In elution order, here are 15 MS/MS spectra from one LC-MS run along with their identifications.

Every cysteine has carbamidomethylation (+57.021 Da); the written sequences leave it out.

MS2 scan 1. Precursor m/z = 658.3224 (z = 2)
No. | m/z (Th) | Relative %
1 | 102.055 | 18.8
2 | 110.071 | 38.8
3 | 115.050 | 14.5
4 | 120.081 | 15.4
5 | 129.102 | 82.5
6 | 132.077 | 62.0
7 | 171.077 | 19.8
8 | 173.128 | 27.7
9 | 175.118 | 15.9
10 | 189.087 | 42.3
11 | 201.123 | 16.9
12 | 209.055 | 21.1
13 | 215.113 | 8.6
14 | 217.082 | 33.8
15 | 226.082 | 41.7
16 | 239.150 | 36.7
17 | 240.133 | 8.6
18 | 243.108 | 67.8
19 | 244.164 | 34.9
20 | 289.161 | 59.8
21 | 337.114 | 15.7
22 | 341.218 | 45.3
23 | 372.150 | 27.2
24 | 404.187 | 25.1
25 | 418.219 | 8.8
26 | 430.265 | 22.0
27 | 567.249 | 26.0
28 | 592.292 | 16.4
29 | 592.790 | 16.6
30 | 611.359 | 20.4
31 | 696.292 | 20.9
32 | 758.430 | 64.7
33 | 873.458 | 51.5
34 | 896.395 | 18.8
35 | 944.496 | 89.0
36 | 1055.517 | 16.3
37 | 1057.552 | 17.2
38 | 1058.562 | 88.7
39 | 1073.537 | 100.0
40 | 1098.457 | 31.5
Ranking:
1) NQEADFNRPPK	0.99
Elemental formula: C56H86N18O19; Calculated monoisotopic mass: 1314.6317 Da; Matched intensity: 52%; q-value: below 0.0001; Measured neutral mass: 1314.630 Da
Peak labels: Imm-E 102.055, Imm-F 120.081, y1-H2O 129.102, a2 215.113, b2-NH3 226.082, b2 243.108, y2 244.164, y3 341.218, b3 372.150, int(FNR) 418.219, y10-H2O^2 592.292, y10-NH3^2 592.790, y5 611.359, y6 758.430, y7 873.458, y8 944.496, y9-H2O 1055.517, y9 1073.537

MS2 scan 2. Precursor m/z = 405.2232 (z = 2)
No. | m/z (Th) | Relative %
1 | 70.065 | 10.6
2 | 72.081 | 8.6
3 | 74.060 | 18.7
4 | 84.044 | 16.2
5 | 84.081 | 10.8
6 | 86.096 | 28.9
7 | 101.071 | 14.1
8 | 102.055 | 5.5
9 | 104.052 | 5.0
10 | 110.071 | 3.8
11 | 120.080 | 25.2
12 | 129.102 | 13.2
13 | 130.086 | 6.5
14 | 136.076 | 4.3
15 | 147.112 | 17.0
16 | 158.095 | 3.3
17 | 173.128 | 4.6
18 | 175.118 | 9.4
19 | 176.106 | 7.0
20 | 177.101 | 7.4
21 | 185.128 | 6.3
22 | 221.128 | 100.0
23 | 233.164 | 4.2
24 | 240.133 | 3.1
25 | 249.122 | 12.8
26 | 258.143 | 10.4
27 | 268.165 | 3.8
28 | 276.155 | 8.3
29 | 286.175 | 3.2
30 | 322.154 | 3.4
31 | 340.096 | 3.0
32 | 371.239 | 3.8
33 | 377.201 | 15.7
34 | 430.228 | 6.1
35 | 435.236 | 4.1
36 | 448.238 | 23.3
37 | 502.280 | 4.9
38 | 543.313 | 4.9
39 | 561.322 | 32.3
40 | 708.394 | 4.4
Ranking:
1) TFIATEK	0.99
Elemental formula: C37H60N8O12; Calculated monoisotopic mass: 808.4331 Da; Matched intensity: 78%; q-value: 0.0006; Measured neutral mass: 808.432 Da
Peak labels: a1 74.060, Imm-E-H2O 84.044, Imm-K-NH3 84.081, Imm-L/I 86.096, Imm-E 102.055, Imm-F 120.080, y1-H2O 129.102, y1-NH3 130.086, y1 147.112, int(IA) 185.128, a2 221.128, b2 249.122, y2-H2O 258.143, int(IAT-H2O) 268.165, y2 276.155, int(IAT) 286.175, y3 377.201, y4-H2O 430.228, y4 448.238, y5-H2O 543.313, y5 561.322, y6 708.394

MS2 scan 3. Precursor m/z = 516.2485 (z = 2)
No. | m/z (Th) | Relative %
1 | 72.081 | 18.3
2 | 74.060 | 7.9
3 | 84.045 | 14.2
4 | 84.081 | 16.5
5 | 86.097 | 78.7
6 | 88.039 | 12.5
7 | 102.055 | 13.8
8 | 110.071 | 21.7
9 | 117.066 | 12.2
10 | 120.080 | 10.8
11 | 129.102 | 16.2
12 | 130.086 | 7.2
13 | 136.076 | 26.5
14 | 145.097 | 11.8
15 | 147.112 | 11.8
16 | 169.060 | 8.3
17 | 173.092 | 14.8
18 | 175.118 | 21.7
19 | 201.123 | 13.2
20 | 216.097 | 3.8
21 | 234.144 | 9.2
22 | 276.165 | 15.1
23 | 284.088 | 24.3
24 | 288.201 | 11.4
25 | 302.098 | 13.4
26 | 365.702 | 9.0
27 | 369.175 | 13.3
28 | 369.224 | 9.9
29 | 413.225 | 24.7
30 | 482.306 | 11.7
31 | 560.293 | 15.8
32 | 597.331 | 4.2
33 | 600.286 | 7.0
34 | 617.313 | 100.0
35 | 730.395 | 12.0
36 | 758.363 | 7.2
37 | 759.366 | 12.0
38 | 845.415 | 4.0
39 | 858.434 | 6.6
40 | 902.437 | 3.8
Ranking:
1) EGDIGFHTR	0.99
Elemental formula: C44H66N14O15; Calculated monoisotopic mass: 1030.4832 Da; Matched intensity: 64%; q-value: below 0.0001; Measured neutral mass: 1030.482 Da
Peak labels: Imm-T 74.060, Imm-E-H2O 84.045, Imm-L/I 86.097, Imm-D 88.039, a1 102.055, Imm-H 110.071, Imm-F 120.080, b2-H2O 169.060, y1 175.118, y2 276.165, b3-H2O 284.088, b3 302.098, y6^2 365.702, y3 413.225, y4 560.293, y5-NH3 600.286, y5 617.313, y6 730.395, y7 845.415, y8 902.437

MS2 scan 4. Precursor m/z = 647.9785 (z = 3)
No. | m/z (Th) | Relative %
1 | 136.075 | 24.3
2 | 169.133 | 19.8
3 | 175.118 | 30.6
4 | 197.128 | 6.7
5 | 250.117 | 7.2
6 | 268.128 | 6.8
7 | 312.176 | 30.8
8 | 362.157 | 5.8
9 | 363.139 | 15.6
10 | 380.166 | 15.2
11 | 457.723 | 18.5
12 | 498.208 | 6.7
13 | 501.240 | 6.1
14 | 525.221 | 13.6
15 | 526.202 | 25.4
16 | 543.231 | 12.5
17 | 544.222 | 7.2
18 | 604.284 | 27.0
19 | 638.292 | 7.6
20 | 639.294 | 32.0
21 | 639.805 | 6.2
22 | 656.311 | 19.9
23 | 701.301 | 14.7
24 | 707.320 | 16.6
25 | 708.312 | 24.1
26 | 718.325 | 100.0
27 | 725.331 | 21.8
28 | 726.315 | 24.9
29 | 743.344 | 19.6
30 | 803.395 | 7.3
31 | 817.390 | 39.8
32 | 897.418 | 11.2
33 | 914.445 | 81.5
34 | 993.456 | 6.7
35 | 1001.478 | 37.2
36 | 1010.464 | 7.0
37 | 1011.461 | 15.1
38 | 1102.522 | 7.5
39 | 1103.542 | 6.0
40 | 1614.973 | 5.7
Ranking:
1) QNHYISPTSPVNYEHR	0.99
Elemental formula: C85H124N26O27; Calculated monoisotopic mass: 1940.9129 Da; Matched intensity: 80%; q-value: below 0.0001; Measured neutral mass: 1940.914 Da
Peak labels: Imm-Y 136.075, int(PV-CO) 169.133, y1 175.118, int(PV) 197.128, y2 312.176, b3-H2O 362.157, b3-NH3 363.139, b3 380.166, y7^2 457.723, y8^2 501.240, b4-H2O 525.221, b4-NH3 526.202, b4 543.231, y4 604.284, b5 656.311, y5-NH3 701.301, y5 718.325, b6-H2O 725.331, b6-NH3 726.315, b6 743.344, y6 817.390, y7-NH3 897.418, y7 914.445, y8 1001.478, b9-H2O 1010.464, y9 1102.522

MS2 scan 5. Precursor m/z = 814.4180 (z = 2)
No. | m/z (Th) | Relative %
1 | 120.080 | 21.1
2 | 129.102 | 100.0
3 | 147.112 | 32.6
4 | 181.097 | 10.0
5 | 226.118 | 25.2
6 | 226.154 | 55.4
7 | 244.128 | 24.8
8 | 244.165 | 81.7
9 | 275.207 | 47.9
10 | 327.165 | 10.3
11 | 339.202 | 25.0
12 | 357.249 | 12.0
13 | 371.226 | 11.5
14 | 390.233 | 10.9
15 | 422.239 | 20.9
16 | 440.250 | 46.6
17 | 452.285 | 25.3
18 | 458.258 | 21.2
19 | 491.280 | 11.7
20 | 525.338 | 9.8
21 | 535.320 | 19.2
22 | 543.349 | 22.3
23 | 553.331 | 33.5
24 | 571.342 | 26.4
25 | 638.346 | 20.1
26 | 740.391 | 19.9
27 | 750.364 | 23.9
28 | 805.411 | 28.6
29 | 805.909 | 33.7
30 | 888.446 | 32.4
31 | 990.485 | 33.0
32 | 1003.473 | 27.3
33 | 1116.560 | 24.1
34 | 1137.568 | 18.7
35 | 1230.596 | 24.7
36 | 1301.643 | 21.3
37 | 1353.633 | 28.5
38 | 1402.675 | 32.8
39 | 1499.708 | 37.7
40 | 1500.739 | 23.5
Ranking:
1) KPTANLDSYFTDKK	0.99
Elemental formula: C73H114N18O24; Calculated monoisotopic mass: 1626.8253 Da; Matched intensity: 63%; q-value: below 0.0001; Measured neutral mass: 1626.821 Da
Peak labels: Imm-F 120.080, y1-H2O 129.102, y1 147.112, b2 226.154, int(DK) 244.128, y2 275.207, y3 390.233, y4 491.280, y5 638.346, b7 740.391, y13^2 750.364, precursor-H2O^2 805.411, precursor-NH3^2 805.909, y7 888.446, b9 990.485, y8 1003.473, y9 1116.560, b10 1137.568, y10 1230.596, y11 1301.643, b12 1353.633, y12 1402.675, y13 1499.708

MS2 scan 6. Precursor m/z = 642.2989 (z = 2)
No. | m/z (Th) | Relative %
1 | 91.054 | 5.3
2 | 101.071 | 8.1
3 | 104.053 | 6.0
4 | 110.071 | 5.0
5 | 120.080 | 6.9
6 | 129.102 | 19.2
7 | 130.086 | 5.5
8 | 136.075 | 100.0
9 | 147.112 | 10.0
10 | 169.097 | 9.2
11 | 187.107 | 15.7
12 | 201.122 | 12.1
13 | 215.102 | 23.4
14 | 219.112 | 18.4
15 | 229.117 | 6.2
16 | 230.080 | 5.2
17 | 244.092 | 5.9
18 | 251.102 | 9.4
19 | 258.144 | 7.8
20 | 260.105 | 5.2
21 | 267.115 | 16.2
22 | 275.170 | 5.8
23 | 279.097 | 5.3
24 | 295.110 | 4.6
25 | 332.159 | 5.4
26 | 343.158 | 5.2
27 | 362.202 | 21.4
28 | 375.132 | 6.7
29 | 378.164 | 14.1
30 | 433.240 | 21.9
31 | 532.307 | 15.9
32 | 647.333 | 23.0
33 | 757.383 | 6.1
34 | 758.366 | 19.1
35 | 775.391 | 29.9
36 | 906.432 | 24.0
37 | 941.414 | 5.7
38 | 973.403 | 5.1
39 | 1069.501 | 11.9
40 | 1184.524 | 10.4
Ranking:
1) VDYMQDVASQK	0.99
Elemental formula: C54H86N14O20S; Calculated monoisotopic mass: 1282.5864 Da; Matched intensity: 84%; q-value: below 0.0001; Measured neutral mass: 1282.583 Da
Peak labels: Imm-Q 101.071, Imm-M 104.053, y1-H2O 129.102, y1-NH3 130.086, Imm-Y 136.075, y1 147.112, a2 187.107, b2 215.102, int(QD) 244.092, int(DY-CO) 251.102, y2-NH3 258.144, int(MQ) 260.105, int(YM-CO) 267.115, y2 275.170, int(DY) 279.097, int(YM) 295.110, int(QDV) 343.158, y3 362.202, int(MQD) 375.132, b3 378.164, y4 433.240, y5 532.307, y6 647.333, y7-H2O 757.383, y7-NH3 758.366, y7 775.391, y8 906.432, y9 1069.501, y10 1184.524

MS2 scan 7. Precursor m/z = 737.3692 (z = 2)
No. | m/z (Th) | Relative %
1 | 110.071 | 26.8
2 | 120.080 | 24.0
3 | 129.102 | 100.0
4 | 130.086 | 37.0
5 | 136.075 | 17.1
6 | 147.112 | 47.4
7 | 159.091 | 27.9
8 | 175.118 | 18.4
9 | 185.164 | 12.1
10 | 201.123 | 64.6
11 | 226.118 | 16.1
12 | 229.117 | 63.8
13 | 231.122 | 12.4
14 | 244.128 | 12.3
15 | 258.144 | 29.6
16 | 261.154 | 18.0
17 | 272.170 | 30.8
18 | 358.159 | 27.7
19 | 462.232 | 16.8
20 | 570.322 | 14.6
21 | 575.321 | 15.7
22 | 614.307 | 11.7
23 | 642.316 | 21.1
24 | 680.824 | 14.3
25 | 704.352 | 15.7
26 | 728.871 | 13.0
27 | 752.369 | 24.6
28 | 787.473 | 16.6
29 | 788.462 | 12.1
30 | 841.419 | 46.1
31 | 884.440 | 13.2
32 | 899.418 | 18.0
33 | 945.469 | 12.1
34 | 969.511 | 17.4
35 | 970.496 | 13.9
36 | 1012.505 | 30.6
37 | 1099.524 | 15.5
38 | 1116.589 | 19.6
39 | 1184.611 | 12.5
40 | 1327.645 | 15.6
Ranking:
1) LDEFKHELWEK	0.99
Elemental formula: C69H100N16O20; Calculated monoisotopic mass: 1472.7300 Da; Matched intensity: 71%; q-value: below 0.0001; Measured neutral mass: 1472.724 Da
Peak labels: Imm-H 110.071, Imm-F 120.080, y1-H2O 129.102, y1-NH3 130.086, y1 147.112, Imm-W 159.091, a2 201.123, b2 229.117, y2-H2O 258.144, b3 358.159, y3 462.232, y4 575.321, y9-H2O^2 614.307, y10^2 680.824, y5 704.352, b6-H2O 752.369, y6 841.419, b7 899.418, y7 969.511, b8 1012.505, y8 1116.589, b10 1327.645

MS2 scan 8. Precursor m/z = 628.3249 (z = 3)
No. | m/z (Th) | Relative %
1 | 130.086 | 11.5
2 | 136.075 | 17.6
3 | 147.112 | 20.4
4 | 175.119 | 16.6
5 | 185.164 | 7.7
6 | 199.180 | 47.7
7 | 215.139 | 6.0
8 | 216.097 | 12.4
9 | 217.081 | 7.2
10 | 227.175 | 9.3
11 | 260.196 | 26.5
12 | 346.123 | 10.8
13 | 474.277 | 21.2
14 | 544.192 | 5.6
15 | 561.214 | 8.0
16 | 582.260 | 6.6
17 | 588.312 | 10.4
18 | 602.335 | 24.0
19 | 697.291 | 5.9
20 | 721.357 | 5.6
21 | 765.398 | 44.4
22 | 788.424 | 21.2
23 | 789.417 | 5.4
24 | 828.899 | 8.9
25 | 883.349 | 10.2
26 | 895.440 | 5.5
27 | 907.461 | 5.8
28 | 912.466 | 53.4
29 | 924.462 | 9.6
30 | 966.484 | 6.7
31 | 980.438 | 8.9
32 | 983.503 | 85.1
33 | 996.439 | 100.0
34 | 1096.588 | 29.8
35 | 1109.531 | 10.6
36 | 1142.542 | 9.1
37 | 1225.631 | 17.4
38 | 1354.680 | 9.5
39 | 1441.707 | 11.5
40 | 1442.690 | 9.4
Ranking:
1) LITNSEEIAFYQGNKR	0.99
Elemental formula: C83H131N23O27; Calculated monoisotopic mass: 1881.9585 Da; Matched intensity: 61%; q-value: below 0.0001; Measured neutral mass: 1881.953 Da
Peak labels: Imm-Y 136.075, y1 175.119, a2 199.180, int(IT) 215.139, int(TN) 216.097, int(SE) 217.081, b2 227.175, int(SEE) 346.123, y4 474.277, y5 602.335, y12^2 721.357, y6 765.398, y14^2 828.899, y7-NH3 895.440, y7 912.466, y8-NH3 966.484, y8 983.503, y9 1096.588, y10 1225.631, y11 1354.680, y12 1441.707

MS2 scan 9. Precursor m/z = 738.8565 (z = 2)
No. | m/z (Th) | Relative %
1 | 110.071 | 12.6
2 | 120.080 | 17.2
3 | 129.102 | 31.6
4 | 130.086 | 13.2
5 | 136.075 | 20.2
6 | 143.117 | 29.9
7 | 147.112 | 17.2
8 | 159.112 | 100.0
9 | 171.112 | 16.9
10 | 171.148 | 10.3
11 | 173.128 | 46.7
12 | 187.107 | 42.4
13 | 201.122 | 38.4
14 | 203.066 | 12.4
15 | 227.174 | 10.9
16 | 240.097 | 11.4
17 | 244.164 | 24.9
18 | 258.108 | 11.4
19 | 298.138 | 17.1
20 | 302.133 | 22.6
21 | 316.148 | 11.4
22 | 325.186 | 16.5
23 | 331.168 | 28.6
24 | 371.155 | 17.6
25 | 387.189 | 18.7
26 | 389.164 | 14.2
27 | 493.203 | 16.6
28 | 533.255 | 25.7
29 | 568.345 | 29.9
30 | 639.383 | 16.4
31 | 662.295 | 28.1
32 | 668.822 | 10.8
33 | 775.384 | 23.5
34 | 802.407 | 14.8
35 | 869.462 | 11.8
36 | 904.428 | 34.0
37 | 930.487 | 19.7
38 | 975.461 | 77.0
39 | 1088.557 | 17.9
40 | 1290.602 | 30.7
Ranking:
1) SVDSLAEIEEQEK	0.99
Elemental formula: C61H101N15O27; Calculated monoisotopic mass: 1475.6991 Da; Matched intensity: 66%; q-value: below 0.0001; Measured neutral mass: 1475.698 Da
Peak labels: y1-H2O 129.102, y1-NH3 130.086, y1 147.112, a2 159.112, int(SL-CO) 173.128, b2 187.107, int(SL) 201.122, int(DS) 203.066, int(EQ-H2O) 240.097, int(EQ) 258.108, int(DSL-H2O) 298.138, b3 302.133, int(DSL) 316.148, b4-H2O 371.155, y3-NH3 387.189, b4 389.164, y4 533.255, y5 662.295, y6 775.384, y7 904.428, y8 975.461, y11 1290.602

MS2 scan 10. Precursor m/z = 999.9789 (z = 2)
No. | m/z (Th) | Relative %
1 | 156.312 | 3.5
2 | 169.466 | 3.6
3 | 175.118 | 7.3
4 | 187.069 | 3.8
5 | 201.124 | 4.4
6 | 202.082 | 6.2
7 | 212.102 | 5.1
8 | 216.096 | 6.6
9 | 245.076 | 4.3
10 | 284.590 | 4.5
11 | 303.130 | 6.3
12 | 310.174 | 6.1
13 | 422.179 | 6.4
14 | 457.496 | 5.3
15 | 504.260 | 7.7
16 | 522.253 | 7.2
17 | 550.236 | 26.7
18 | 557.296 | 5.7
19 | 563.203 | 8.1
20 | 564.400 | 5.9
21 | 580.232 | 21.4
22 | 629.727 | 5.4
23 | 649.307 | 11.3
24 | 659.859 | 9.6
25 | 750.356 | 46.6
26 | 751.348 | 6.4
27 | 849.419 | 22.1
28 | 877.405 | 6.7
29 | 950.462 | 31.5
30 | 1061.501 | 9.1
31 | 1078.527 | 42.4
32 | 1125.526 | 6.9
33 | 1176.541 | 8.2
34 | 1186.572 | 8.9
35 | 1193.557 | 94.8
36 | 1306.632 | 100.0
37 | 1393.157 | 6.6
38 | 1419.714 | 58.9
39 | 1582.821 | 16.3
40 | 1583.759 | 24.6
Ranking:
1) SNTNYLLDQTVTVQSCR	0.99
Elemental formula: C82H135N25O31S; Calculated monoisotopic mass: 1997.9477 Da; Matched intensity: 77%; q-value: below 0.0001; Measured neutral mass: 1997.943 Da
Peak labels: y1 175.118, int(TV) 201.124, b2 202.082, int(NT) 216.096, b3 303.130, y3 422.179, y4 550.236, b5-NH3 563.203, b5 580.232, y5 649.307, y6 750.356, y7 849.419, y8 950.462, y9-NH3 1061.501, y9 1078.527, y10-NH3 1176.541, y10 1193.557, y11 1306.632, y12 1419.714

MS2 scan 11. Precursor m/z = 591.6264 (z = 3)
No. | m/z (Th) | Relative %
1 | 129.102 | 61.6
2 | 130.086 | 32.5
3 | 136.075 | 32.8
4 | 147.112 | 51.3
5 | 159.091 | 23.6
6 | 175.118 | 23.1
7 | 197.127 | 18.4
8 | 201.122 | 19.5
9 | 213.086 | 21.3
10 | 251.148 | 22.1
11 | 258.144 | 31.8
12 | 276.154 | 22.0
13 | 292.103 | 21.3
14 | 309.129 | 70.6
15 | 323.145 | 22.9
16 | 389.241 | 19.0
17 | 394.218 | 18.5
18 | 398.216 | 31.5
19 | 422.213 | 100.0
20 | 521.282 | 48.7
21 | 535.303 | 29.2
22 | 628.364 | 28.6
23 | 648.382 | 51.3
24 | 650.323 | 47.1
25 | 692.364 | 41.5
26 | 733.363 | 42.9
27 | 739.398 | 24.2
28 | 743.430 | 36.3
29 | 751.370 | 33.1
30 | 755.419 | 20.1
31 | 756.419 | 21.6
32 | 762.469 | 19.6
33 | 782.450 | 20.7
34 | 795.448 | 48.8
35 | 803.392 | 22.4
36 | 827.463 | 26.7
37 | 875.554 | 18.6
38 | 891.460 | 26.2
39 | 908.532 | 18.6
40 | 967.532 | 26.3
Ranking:
1) HANVVETMAQGVM(ox)ELK	0.95
Elemental formula: C74H125N21O25S2; Calculated monoisotopic mass: 1771.8597 Da; Matched intensity: 50%; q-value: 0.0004; Measured neutral mass: 1771.857 Da
Peak labels: y1-H2O 129.102, y1-NH3 130.086, y1 147.112, b3 323.145, y3 389.241, a4 394.218, b4 422.213, b5 521.282, y6-CH4SO 628.364, b6 650.323, y6 692.364, b7-H2O 733.363, b7 751.370, y7-CH4SO 756.419, y7-NH3 803.392, y8-CH4SO 827.463, y8 891.460

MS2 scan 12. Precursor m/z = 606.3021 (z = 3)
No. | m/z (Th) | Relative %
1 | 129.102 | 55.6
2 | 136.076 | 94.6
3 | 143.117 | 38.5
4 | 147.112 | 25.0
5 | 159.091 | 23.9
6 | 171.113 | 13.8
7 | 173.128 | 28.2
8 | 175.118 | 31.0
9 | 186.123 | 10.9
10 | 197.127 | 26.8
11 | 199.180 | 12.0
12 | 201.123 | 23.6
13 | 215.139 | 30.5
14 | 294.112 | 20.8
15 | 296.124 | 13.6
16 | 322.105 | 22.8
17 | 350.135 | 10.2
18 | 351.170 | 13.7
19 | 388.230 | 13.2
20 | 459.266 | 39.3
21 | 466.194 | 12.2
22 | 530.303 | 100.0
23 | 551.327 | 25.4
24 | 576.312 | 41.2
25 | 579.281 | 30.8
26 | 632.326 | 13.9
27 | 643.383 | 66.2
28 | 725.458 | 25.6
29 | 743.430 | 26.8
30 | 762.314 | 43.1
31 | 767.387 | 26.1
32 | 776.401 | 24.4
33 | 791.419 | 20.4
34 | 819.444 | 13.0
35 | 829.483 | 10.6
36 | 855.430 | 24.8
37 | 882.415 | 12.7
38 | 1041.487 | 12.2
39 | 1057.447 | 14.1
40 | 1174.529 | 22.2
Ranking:
1) KWDTCAPESVLAAVGGR	0.90
Elemental formula: C78H125N23O25S; Calculated monoisotopic mass: 1815.8938 Da; Matched intensity: 33%; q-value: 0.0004; Measured neutral mass: 1815.884 Da
Peak labels: Imm-W 159.091, y1 175.118, y4 388.230, y5 459.266, y6 530.303, y7 643.383, b6 762.314, y9 829.483, b9-H2O 1057.447, b10 1174.529

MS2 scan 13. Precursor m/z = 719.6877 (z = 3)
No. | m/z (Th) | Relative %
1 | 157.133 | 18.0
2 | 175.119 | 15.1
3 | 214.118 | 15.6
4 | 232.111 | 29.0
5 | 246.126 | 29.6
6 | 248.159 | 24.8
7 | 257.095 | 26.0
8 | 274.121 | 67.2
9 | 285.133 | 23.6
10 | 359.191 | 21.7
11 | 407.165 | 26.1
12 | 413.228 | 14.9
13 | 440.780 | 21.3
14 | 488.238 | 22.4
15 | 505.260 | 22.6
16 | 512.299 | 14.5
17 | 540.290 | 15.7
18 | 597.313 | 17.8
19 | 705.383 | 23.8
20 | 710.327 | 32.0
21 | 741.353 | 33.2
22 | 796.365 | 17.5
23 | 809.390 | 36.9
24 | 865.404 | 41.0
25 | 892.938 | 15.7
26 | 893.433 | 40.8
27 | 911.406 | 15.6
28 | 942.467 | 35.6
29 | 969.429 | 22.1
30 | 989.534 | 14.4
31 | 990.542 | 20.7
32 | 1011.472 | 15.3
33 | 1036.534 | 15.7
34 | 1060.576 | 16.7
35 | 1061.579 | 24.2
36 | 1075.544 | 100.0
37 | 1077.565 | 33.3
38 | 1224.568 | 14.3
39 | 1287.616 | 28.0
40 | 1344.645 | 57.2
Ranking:
1) LCVGVFHGPDPLCSIQETK	0.99
Elemental formula: C94H149N25O29S2; Calculated monoisotopic mass: 2156.0394 Da; Matched intensity: 53%; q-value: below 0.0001; Measured neutral mass: 2156.041 Da
Peak labels: a2 246.126, y2 248.159, b2 274.121, int(FH) 285.133, y3-H2O 359.191, int(HGPD) 407.165, y4-NH3 488.238, y4 505.260, y6 705.383, y13^2 741.353, y7 865.404, y16^2 892.938, y17^2 942.467, y9 1075.544, y11 1287.616, y12 1344.645

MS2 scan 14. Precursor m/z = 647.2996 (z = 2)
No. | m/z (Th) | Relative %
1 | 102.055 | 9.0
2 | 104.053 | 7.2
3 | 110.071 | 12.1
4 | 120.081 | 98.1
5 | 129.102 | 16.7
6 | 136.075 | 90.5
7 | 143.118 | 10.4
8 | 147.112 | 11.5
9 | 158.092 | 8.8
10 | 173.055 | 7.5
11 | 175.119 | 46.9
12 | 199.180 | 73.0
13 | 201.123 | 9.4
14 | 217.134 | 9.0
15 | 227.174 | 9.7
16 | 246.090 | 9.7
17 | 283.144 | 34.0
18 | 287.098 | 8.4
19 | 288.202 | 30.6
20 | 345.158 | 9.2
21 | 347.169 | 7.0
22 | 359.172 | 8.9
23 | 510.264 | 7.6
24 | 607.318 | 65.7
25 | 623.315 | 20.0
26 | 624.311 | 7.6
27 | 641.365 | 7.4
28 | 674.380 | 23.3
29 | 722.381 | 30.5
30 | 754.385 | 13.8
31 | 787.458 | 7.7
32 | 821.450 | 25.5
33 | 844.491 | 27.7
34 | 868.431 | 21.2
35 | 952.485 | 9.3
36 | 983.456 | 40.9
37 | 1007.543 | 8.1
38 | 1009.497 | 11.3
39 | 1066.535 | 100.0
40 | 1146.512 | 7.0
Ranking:
1) FYDNFPFSTR	0.99
Elemental formula: C62H80N14O17; Calculated monoisotopic mass: 1292.5826 Da; Matched intensity: 46%; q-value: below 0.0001; Measured neutral mass: 1292.585 Da
Peak labels: Imm-F 120.081, Imm-Y 136.075, y1-NH3 158.092, y1 175.119, a2 283.144, int(NFP) 359.172, y4 510.264, y5 607.318, y6 754.385, y7 868.431, y8 983.456, y9 1146.512
Looks chimeric with: DGNYGISIADLR (2+, m/z 647.33): b2 173.055, b3 287.098, y2 288.202, y6 674.380, y8 844.491, y9 1007.543

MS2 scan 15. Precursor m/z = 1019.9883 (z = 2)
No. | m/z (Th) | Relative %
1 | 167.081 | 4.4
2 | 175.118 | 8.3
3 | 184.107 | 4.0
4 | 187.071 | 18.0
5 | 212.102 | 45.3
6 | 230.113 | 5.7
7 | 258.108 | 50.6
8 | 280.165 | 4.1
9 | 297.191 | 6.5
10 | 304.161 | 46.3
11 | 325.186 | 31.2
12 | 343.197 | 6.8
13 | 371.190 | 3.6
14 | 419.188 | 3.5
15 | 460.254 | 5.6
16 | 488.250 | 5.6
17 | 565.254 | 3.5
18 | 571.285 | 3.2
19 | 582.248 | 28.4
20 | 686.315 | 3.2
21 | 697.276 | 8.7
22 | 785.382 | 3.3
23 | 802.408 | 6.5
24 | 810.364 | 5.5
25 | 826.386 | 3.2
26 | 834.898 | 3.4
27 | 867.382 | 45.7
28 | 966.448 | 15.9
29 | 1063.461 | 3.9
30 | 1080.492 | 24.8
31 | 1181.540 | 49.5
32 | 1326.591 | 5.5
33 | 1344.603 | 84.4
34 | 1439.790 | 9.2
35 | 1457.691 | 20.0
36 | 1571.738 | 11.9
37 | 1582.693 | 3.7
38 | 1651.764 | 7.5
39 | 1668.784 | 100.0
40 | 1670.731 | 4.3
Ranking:
1) ADALPNIYTNVGLDYDER	0.99
Elemental formula: C89H135N23O32; Calculated monoisotopic mass: 2037.9643 Da; Matched intensity: 92%; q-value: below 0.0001; Measured neutral mass: 2037.962 Da
Peak labels: y1 175.118, int(PN-CO) 184.107, b2 187.071, int(PN) 212.102, a3 230.113, b3 258.108, y2 304.161, int(LPN) 325.186, a4 343.197, b4 371.190, y3 419.188, int(PNIY) 488.250, y4 582.248, y5 697.276, y6 810.364, y14-NH3^2 826.386, y14^2 834.898, y7 867.382, y8 966.448, y9-NH3 1063.461, y9 1080.492, y10 1181.540, y11-H2O 1326.591, y11 1344.603, y12 1457.691, y13 1571.738, y14-NH3 1651.764, y14 1668.784

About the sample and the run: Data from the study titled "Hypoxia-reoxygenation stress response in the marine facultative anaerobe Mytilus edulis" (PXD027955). The analysed material came from Mytilus edulis. Sample details: material: digestive gland mitochondria; extract: phosphoprotein enrichment; treatment: normoxic control. Enzymatic digestion was performed using trypsin. The measurements were made on Q Exactive.